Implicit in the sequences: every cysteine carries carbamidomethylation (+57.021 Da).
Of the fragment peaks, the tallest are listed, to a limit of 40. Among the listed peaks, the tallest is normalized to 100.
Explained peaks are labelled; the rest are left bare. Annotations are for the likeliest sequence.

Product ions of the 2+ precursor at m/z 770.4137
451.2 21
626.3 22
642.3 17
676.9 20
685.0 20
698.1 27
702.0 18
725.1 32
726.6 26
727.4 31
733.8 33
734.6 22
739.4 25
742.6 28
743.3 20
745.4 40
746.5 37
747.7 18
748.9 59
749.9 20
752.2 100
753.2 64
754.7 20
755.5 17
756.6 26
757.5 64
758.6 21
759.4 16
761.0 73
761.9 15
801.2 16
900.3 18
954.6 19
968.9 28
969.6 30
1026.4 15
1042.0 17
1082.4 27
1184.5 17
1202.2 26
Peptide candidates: unknown
Neutral mass: 1538.813 Da

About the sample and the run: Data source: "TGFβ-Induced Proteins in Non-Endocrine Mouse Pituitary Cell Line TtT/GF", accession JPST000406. Species sampled: Mus musculus. Sample details: strain: TtT/GF; material: cultured cells; silac mix: vehicle (light) and SB431542 TGFβ receptor I inhibitor (heavy); fraction: fraction 13. Digestion enzyme: trypsin. The instrument was LTQ Orbitrap. The fragment scans are low resolution (about ±0.5 m/z).